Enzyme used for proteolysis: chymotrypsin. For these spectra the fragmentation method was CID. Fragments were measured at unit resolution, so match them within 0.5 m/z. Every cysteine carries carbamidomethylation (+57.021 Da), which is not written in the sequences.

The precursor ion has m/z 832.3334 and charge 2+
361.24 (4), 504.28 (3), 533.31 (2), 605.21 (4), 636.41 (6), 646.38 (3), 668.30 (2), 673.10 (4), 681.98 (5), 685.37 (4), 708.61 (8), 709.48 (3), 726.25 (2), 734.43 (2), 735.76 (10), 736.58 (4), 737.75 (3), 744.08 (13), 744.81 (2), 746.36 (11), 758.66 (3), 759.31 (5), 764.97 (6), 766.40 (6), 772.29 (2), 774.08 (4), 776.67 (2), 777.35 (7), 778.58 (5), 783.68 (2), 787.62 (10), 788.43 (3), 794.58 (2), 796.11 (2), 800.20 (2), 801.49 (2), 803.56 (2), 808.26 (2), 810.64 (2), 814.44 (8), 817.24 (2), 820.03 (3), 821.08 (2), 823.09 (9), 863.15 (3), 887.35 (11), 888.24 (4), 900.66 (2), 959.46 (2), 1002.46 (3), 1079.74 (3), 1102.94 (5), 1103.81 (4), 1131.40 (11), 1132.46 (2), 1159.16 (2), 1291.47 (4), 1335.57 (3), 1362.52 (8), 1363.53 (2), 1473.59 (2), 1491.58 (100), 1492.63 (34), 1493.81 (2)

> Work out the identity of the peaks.
y5 (533.31), y7 +DE (777.35), b9 (887.35), b10 +D (1002.46), b11 +E (1131.40), b13 +CA (1362.52), b14 +E (1491.58), y7-H2O (759.31), b14-H2O (1473.59), precursor-H2O²⁺ (823.09), b9+i (888.24), b11+i (1132.46), b13+i (1363.53), b14+i (1492.63)

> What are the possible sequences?
SPGLGCTDVDECAEPG - confident, 99%

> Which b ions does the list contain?
b9, b10, b11, b13 and b14.

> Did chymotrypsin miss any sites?
1 left uncut: after L4.